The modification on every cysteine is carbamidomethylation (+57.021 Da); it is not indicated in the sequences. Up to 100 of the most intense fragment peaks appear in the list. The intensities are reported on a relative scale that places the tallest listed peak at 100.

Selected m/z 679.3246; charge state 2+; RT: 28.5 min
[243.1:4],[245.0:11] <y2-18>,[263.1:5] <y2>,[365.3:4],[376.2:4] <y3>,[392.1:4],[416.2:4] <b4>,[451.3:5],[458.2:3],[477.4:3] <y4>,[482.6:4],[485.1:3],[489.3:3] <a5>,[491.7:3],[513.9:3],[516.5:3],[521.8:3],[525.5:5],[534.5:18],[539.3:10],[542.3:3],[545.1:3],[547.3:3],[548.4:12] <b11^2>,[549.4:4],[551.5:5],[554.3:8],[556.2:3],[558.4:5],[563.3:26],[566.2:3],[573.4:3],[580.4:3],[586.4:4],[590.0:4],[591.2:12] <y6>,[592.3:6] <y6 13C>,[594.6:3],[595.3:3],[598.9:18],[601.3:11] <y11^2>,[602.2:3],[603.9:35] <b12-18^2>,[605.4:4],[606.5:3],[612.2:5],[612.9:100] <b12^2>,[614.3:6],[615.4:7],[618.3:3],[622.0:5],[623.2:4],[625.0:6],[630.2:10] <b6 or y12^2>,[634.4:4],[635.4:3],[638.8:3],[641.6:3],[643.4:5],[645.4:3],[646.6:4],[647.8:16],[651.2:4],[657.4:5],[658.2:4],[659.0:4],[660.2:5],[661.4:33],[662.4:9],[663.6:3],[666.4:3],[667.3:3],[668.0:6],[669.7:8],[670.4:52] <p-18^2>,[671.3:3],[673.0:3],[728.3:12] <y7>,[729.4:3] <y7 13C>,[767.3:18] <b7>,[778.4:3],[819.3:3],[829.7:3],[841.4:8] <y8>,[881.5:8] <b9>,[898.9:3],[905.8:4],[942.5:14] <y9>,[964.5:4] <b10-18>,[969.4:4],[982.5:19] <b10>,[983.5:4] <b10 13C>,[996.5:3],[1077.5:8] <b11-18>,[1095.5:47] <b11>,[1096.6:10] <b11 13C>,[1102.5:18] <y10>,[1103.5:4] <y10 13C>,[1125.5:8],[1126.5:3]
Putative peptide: VGVCTLHGGTLED, very strong, 99%
Chemical formula: C56H92N16O21S | Termini: one end was not made by the enzyme

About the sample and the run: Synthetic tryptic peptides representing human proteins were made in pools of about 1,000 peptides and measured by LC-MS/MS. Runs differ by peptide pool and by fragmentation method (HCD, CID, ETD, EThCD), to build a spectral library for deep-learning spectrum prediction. Sample details: run type: standard; material: synthetic tryptic peptide pool. Tandem mass spectra were obtained on Orbitrap Fusion ETD by means of CID fragmentation. The fragment scans are low resolution (about ±0.5 m/z). The peptides are synthetic standards.